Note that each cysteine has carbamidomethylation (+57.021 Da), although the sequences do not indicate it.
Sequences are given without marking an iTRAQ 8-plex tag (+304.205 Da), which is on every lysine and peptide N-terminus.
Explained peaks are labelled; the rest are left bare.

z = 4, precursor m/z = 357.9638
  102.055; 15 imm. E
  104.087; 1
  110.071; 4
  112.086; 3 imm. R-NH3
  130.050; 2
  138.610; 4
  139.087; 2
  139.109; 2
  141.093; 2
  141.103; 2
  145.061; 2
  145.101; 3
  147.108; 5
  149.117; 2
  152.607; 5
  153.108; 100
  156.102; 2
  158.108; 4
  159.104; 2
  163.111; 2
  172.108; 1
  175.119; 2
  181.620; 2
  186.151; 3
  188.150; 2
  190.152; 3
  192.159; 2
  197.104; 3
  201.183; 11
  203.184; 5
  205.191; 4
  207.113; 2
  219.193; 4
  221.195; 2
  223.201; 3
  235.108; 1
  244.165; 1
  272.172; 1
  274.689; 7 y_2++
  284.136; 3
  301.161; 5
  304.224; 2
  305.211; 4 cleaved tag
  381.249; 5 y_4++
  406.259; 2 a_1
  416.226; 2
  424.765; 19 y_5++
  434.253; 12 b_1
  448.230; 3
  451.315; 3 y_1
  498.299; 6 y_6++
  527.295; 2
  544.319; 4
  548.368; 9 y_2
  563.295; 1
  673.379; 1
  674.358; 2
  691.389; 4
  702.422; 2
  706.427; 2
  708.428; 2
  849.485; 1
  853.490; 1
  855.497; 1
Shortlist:
1. EFSGRPK [0.99]
Formula: C50[13C]14H105N17[15N]2O17; Calculated mass: 1427.8346 Da; Error: -6.0 ppm; Explained intensity: 26%; Cleavages seen: 5 of 6; Order not shown by the fragments: G4-R5

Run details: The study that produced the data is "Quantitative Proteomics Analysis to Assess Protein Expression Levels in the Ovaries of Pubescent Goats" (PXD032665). Sample organism: Capra hircus. Recorded for this sample: strain: Anhui white goat; material: ovary; itraq mix: prepubertal and pubertal ovaries. Digestion enzyme: trypsin. Instrument used: Q Exactive HF.